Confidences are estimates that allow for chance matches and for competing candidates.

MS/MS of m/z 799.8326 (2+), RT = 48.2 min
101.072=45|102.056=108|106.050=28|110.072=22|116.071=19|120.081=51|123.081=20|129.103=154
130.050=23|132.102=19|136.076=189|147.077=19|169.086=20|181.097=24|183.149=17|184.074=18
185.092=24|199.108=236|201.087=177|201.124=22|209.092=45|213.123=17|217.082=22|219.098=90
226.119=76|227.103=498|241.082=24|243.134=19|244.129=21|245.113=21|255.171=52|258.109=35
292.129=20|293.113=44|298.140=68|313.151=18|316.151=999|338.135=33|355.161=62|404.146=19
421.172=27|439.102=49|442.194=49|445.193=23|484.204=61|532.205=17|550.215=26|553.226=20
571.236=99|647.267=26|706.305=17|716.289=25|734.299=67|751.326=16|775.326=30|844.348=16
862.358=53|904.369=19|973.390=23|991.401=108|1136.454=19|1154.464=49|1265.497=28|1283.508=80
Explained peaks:
| m/z | ion |
|---|---|
| 101.072 | imm(Q) |
| 102.056 | imm(E) |
| 136.076 | imm(Y) |
| 185.092 | b_2 |
| 199.108 | int EP-CO |
| 201.087 | y_2-H2O |
| 209.092 | int EP-H2O |
| 219.098 | y_2 |
| 226.119 | int PQ |
| 227.103 | int EP |
| 258.109 | int QE |
| 292.129 | int YQ |
| 293.113 | int EY |
| 298.140 | y_3-H2O |
| 313.151 | b_3 |
| 316.151 | y_3 |
| 355.161 | int PQE |
| 421.172 | int EYQ |
| 442.194 | b_4 |
| 445.193 | y_4 |
| 484.204 | int PQEE |
| 550.215 | int QEEY |
| 553.226 | b_5-H2O |
| 571.236 | b_5 |
| 647.267 | int PQEEY |
| 706.305 | a_6 |
| 716.289 | b_6-H2O |
| 734.299 | b_6 |
| 775.326 | int PQEEYQ |
| 844.348 | b_7-H2O |
| 862.358 | b_7 |
| 973.390 | b_8-H2O |
| 991.401 | b_8 |
| 1136.454 | b_9-H2O |
| 1154.464 | b_9 |
| 1265.497 | b_10-H2O |
| 1283.508 | b_10 |
Peptide matches:
#1 SPQEEYQEYEPEA	secure, 99%
Modified residues: none | Elemental formula: C69H95N15O29 | Monoisotopic mass: 1597.6420 Da | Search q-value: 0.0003 | Source protein: Beta-synuclein (Sncb, Q91ZZ3) | Neutral mass: 1597.651 Da

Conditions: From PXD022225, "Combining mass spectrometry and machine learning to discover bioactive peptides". The specimen is from Mus musculus. Recorded for this sample: material: brain; strain: C57BL/KS; genotype: Lepr db/+; health: lean control; time: age 15 weeks. The peptides were analyzed without enzymatic digestion. Peptide fragmentation: HCD.